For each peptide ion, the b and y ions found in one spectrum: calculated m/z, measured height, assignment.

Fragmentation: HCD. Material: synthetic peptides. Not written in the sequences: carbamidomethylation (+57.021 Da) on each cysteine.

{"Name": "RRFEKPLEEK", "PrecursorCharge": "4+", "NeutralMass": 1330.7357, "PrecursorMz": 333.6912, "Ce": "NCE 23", "mz_values": [147.113,157.108,230.643,239.810,272.161,276.155,295.164,308.171,309.856,340.518,352.870,359.211,372.219,395.884,405.198,407.738,464.280,510.274,518.282,528.801,589.320,593.322,615.335], "intensity_values": [16,3,1,3,9,15,11,24,9,1,14,100,1,35,20,4,20,2,18,30,1,3,10], "annotation": ["y1","b2(2+)","b3(2+)","b5(3+)","b6(3+)","y2","b4(2+)","y5(2+)","b7(3+)","y8(3+)","b8(3+)","b5(2+)","y6(2+)","b9(3+)","y3","b6(2+)","b7(2+)","y8(2+)","y4","b8(2+)","b4","b9(2+)","y5"]}

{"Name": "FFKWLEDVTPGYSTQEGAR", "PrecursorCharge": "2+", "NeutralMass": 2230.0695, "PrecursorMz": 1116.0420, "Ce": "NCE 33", "mz_values": [175.119,295.144,303.178,423.239,432.220,609.318,661.326,722.402,748.358,851.445,911.422,966.472,968.443,968.974,1065.496,1166.544,1265.612,1380.639,1509.682,1622.766,1808.845], "intensity_values": [5,8,12,10,3,31,3,13,9,6,3,6,6,9,100,53,27,21,23,15,5], "annotation": ["y1","b2","y3","b3","y4","b4","y6","b5","y7","b6","y8","b7","y9","y17(2+)","y10","y11","y12","y13","y14","y15","y16"]}

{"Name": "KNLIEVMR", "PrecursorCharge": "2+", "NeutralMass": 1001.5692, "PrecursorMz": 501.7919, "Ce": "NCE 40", "mz_values": [175.119,306.159,405.228,534.270,647.354,760.439,874.482], "intensity_values": [100,9,29,47,54,71,80], "annotation": ["y1","y2","y3","y4","y5","y6","y7"]}

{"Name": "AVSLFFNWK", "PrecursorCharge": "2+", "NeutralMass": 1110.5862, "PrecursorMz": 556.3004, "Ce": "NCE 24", "mz_values": [147.113,171.113,258.145,333.192,371.190,371.229,427.732,447.235,471.248,518.297,520.782,594.303,665.366,741.372,854.456,941.488,1040.556], "intensity_values": [2,32,12,4,2,3,1,6,4,2,1,18,1,46,13,100,1], "annotation": ["y1","b2","b3","y2","y5(2+)","b4","y6(2+)","y3","y7(2+)","b5","y8(2+)","y4","b6","y5","y6","y7","y8"]}

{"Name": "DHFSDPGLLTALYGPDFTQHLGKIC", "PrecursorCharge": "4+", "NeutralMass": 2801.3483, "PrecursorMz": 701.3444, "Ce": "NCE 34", "mz_values": [179.048,243.135,253.093,292.133,350.140,364.200,378.651,400.162,420.228,435.193,439.220,477.249,487.194,491.735,542.259,577.777,590.333,602.221,609.800,634.320,658.327,686.838,727.392,756.295,768.369,824.911,855.451,869.379,910.954,956.498,982.463,1103.567,1154.548,1267.632,1315.646], "intensity_values": [100,1,17,24,2,2,3,7,5,16,5,16,5,12,15,2,8,23,1,2,24,49,9,30,34,10,3,39,4,6,7,3,5,2,2], "annotation": ["y1","y6(3+)","b2","y2","b6(2+)","y6(2+)","b7(2+)","b3","y3","b8(2+)","y11(3+)","y4","b4","b9(2+)","b10(2+)","b11(2+)","y5","b5","y10(2+)","b12(2+)","y11(2+)","y12(2+)","y6","b7","y13(2+)","y14(2+)","y7","b8","y16(2+)","y8","b9","y9","b11","b12","y11"]}

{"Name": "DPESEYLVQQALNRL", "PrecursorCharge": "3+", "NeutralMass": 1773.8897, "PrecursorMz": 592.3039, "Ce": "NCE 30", "mz_values": [132.102,342.130,402.246,515.330,558.204,586.367,714.426,721.268,834.352,842.484,933.420,941.553], "intensity_values": [51,11,21,74,18,76,84,57,100,58,37,17], "annotation": ["y1","b3","y3","y4","b5","y5","y6","b6","b7","y7","b8","y8"]}

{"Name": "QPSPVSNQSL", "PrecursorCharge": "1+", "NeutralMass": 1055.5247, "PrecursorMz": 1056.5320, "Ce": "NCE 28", "mz_values": [226.119,461.235,548.267,710.347,744.389,831.421,838.405,925.437,928.473], "intensity_values": [6,9,30,13,100,33,11,19,15], "annotation": ["b2","y4","y5","b7","y7","y8","b8","b9","y9"]}